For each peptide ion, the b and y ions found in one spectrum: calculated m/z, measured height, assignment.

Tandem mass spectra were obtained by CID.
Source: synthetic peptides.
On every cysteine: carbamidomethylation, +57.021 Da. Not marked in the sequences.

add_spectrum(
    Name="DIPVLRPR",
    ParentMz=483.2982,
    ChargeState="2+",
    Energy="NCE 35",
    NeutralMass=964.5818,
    ms2=[(272.172, 20, "y2"), (369.243, 569, "y6 2+"), (425.785, 999, "y7 2+"), (541.357, 20, "y4"), (640.425, 20, "y5"), (694.425, 20, "b6"), (737.478, 50, "y6")]
)

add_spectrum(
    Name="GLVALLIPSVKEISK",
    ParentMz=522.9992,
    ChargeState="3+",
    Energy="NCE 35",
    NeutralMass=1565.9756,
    ms2=[(171.113, 70, "b2"), (270.181, 140, "b3"), (341.218, 130, "b4"), (395.737, 20, "y7 2+"), (444.263, 140, "y8 2+"), (454.302, 220, "b5"), (476.271, 30, "y4"), (500.806, 350, "y9 2+"), (557.348, 440, "y10 2+"), (567.386, 160, "b6"), (610.884, 10, "b12 2+"), (613.890, 639, "y11 2+"), (649.408, 619, "y12 2+"), (680.471, 60, "b7"), (698.942, 999, "y13 2+"), (703.435, 10, "y6"), (710.942, 40, "b14 2+"), (755.484, 30, "y14 2+")]
)

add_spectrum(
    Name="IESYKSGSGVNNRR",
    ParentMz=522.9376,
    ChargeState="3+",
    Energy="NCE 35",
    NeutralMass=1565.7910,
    ms2=[(243.134, 50, "b2"), (330.166, 10, "b3"), (430.228, 30, "y8 2+"), (473.744, 230, "y9 2+"), (537.792, 170, "y10 2+"), (619.323, 90, "y11 2+"), (662.839, 999, "y12 2+"), (696.847, 10, "b13 2+"), (727.361, 230, "y13 2+")]
)

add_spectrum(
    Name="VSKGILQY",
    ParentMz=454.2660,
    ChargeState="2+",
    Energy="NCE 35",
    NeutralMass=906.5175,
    ms2=[(182.081, 539, "y1"), (187.108, 80, "b2"), (243.158, 20, "b5 2+"), (299.700, 20, "b6 2+"), (310.140, 210, "y2"), (315.203, 60, "b3"), (363.729, 310, "b7 2+"), (372.224, 20, "b4"), (423.224, 290, "y3"), (485.308, 310, "b5"), (593.329, 60, "y5"), (598.392, 400, "b6"), (721.424, 220, "y6"), (726.451, 999, "b7"), (808.456, 150, "y7")]
)

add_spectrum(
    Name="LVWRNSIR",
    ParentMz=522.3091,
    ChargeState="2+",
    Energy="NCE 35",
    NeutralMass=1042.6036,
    ms2=[(175.119, 487, "y1"), (213.160, 150, "b2"), (288.203, 87, "y2"), (323.193, 25, "y5 2+"), (335.195, 12, "b5 2+"), (375.235, 137, "y3"), (378.711, 50, "b6 2+"), (399.239, 225, "b3"), (416.233, 250, "y6 2+"), (435.253, 25, "b7 2+"), (465.767, 100, "y7 2+"), (489.278, 562, "y4"), (555.340, 125, "b4"), (645.379, 50, "y5"), (669.383, 75, "b5"), (756.415, 250, "b6"), (831.458, 50, "y6"), (869.499, 999, "b7")]
)

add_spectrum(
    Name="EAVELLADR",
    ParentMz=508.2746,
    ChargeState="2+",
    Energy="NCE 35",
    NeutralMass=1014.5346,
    ms2=[(175.119, 60, "y1"), (201.087, 50, "b2"), (290.146, 300, "y2"), (300.155, 60, "b3"), (358.701, 40, "y6 2+"), (361.183, 999, "y3"), (408.235, 150, "y7 2+"), (429.198, 60, "b4"), (443.753, 20, "y8 2+"), (474.267, 829, "y4"), (542.282, 90, "b5"), (587.351, 460, "y5"), (655.366, 120, "b6"), (716.394, 420, "y6"), (726.403, 90, "b7"), (815.462, 120, "y7"), (841.430, 20, "b8")]
)

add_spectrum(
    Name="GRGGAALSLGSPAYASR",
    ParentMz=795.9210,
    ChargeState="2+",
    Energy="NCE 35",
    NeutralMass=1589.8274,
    ms2=[(262.151, 55, "y2"), (271.151, 28, "b3"), (333.188, 111, "y3"), (392.227, 28, "b9 2+"), (399.210, 83, "b5"), (461.243, 55, "y9 2+"), (464.254, 28, "b11 2+"), (470.247, 111, "b6"), (496.251, 166, "y4"), (504.759, 28, "y10 2+"), (512.780, 28, "b12 2+"), (548.299, 83, "b13 2+"), (561.301, 28, "y11 2+"), (567.289, 83, "y5"), (583.331, 194, "b7"), (629.831, 55, "b14 2+"), (664.341, 555, "y6"), (665.349, 194, "b15 2+"), (670.363, 166, "b8"), (689.360, 55, "y15 2+"), (751.373, 250, "y7"), (767.410, 194, "y16 2+"), (783.447, 278, "b9"), (808.395, 888, "y8"), (840.469, 194, "b10"), (921.479, 527, "y9"), (927.501, 527, "b11"), (1008.511, 999, "y10"), (1095.591, 389, "b13"), (1121.595, 444, "y11"), (1192.632, 250, "y12"), (1258.654, 250, "b14"), (1263.669, 55, "y13"), (1320.691, 83, "y14"), (1329.691, 222, "b15"), (1377.712, 666, "y15"), (1416.723, 250, "b16")]
)

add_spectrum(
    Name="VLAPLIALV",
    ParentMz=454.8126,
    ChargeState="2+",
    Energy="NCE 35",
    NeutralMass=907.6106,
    ms2=[(213.160, 98, "b2"), (231.170, 82, "y2"), (284.197, 82, "b3"), (302.207, 459, "y3"), (381.250, 98, "b4"), (415.292, 131, "y4"), (494.334, 98, "b5"), (607.418, 999, "b6"), (625.428, 131, "y6"), (678.455, 377, "b7"), (696.465, 82, "y7"), (791.539, 475, "b8"), (809.549, 16, "y8")]
)

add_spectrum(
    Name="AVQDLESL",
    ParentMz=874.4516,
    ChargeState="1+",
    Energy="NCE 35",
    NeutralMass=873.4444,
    ms2=[(299.171, 40, "b3"), (348.177, 30, "y3"), (414.198, 110, "b4"), (461.261, 20, "y4"), (527.282, 240, "b5"), (576.288, 110, "y5"), (656.325, 999, "b6"), (743.357, 669, "b7")]
)

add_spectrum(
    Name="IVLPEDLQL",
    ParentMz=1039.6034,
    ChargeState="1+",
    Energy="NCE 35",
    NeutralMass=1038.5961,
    ms2=[(552.339, 20, "b5"), (667.366, 140, "b6"), (714.367, 999, "y6"), (780.450, 240, "b7"), (827.451, 480, "y7"), (908.509, 460, "b8")]
)

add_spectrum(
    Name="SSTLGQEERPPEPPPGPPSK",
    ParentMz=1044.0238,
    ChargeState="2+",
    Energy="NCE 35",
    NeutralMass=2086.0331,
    ms2=[(428.250, 70, "y4"), (485.272, 20, "y5"), (582.325, 130, "y6"), (679.377, 180, "y7"), (757.386, 20, "y14 2+"), (776.430, 999, "y8"), (821.415, 30, "y15 2+"), (830.402, 10, "b16 2+"), (832.368, 10, "b8"), (849.926, 50, "y16 2+"), (878.929, 20, "b17 2+"), (906.468, 20, "y17 2+"), (956.992, 50, "y18 2+"), (970.971, 30, "b19 2+"), (988.469, 260, "b9"), (1000.508, 40, "y19 2+"), (1002.525, 30, "y10"), (1099.578, 210, "y11"), (1255.679, 90, "y12"), (1311.618, 759, "b12"), (1384.722, 80, "y13"), (1408.670, 50, "b13"), (1505.723, 20, "b14"), (1513.765, 40, "y14"), (1641.823, 10, "y15"), (1659.797, 70, "b16"), (1698.845, 30, "y16")]
)

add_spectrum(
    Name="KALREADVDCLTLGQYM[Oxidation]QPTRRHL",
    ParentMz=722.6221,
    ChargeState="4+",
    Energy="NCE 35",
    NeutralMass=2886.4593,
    ms2=[(392.719, 50, "b7 2+"), (442.253, 30, "b8 2+"), (499.767, 140, "b9 2+"), (505.933, 10, "y12 3+"), (527.782, 20, "y8 2+"), (539.616, 20, "y13 3+"), (557.623, 10, "b15 3+"), (577.310, 20, "y14 3+"), (579.782, 110, "b10 2+"), (609.314, 70, "y9 2+"), (630.654, 50, "y15 3+"), (636.324, 160, "b11 2+"), (660.989, 10, "b17 3+"), (669.404, 50, "b6"), (673.343, 110, "y10 2+"), (686.848, 230, "b12 2+"), (701.854, 999, "y11 2+"), (743.390, 230, "b13 2+"), (758.396, 460, "y12 2+"), (771.901, 30, "b14 2+"), (784.431, 50, "b7"), (808.920, 769, "y13 2+"), (835.930, 30, "b15 2+"), (865.462, 210, "y14 2+"), (883.500, 50, "b8"), (896.783, 60, "y22 3+"), (920.462, 200, "y23 3+"), (945.477, 180, "y15 2+"), (998.527, 50, "b9"), (1002.991, 70, "y16 2+"), (1052.525, 50, "y17 2+"), (1271.641, 20, "b11")]
)